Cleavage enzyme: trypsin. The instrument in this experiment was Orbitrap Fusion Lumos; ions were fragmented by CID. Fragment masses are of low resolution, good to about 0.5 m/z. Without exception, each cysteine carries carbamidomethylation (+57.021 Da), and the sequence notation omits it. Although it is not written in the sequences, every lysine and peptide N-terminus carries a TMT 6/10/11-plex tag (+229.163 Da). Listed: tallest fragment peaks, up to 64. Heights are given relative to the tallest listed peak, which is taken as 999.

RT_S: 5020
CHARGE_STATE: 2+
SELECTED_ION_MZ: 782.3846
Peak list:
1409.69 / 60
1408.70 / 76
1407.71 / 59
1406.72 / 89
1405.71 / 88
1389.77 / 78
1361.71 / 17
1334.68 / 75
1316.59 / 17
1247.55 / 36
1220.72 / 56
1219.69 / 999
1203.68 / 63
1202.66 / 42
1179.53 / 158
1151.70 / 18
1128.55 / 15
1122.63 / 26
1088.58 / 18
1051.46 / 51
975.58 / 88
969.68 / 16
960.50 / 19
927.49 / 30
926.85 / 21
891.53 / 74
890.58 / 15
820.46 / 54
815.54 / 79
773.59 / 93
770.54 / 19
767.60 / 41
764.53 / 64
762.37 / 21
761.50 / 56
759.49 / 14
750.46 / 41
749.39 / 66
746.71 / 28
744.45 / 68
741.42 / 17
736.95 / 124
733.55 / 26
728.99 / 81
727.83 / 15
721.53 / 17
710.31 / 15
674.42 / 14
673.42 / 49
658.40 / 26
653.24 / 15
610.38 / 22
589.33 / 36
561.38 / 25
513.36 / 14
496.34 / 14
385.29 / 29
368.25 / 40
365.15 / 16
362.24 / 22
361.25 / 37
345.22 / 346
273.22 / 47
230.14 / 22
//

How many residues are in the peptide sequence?
Its length is 11 residues.

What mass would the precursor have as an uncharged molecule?
Using (m/z − 1.00728) × 2, the mass is 1562.755 Da.

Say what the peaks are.
385.29	y3
513.36	y4
673.42	y5
744.45	y6
815.54	y7
975.58	y8
1122.63	y9
1219.69	y10
610.38	y10^2
345.22	b1
589.33	b3
749.39	b4
820.46	b5
891.53	b6
1051.46	b7
1179.53	b8
1389.77	b10
368.25	y3-NH3
1202.66	y10-NH3
561.38	a3
773.59	p-H2O^2
674.42	y5 13C
750.46	b4 13C
1220.72	y10 13C

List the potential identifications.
{"DPFCAACQPLR": 0.99}